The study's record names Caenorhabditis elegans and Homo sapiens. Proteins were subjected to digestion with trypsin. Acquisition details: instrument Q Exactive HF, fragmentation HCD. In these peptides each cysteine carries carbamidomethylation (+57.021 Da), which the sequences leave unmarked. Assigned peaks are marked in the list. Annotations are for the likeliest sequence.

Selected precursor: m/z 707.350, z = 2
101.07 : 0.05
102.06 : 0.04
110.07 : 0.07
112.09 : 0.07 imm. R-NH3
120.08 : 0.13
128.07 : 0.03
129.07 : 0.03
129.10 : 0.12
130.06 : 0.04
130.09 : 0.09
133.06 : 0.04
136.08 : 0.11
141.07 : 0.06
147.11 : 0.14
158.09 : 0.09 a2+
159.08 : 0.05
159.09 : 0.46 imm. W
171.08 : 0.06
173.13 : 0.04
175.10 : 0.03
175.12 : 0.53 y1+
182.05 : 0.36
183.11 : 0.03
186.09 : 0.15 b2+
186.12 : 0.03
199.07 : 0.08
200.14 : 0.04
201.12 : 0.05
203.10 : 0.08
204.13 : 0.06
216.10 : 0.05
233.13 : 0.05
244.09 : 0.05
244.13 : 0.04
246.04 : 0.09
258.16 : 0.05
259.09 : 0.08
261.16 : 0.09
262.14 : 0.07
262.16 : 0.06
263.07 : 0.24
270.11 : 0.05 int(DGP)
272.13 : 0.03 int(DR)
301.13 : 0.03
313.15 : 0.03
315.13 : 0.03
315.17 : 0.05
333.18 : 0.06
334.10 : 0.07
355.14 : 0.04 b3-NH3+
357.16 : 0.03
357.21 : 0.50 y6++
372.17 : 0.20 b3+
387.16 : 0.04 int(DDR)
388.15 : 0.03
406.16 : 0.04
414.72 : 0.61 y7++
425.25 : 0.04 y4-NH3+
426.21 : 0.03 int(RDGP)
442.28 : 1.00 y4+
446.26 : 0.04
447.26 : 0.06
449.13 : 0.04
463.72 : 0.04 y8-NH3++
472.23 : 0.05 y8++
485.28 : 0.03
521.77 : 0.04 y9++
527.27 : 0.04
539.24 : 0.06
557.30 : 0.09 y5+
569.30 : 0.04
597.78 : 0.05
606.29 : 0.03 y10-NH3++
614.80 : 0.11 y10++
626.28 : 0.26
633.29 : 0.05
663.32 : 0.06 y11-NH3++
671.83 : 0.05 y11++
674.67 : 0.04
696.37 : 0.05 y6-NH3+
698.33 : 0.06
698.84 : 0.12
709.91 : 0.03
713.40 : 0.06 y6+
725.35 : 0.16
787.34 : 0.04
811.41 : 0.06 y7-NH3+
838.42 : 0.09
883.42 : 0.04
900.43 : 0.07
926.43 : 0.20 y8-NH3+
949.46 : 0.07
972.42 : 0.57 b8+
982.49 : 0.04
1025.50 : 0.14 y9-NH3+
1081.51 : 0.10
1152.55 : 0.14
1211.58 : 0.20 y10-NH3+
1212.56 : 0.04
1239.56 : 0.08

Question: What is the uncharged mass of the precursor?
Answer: 1412.685 Da, found by subtracting 1.00728 from the m/z and multiplying the difference by 2.

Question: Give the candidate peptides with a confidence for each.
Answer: ANWVDDRDGPIR
Confidence in the match: almost certain
Probable co-eluting peptide: DM[Oxidation]ADQLVSGGYDK (2+, m/z 707.81): 147.11 -> y1+, 263.07 -> b2+, 334.10 -> b3+, 449.13 -> b4+, 626.28 -> y6+, 1152.55 -> y11+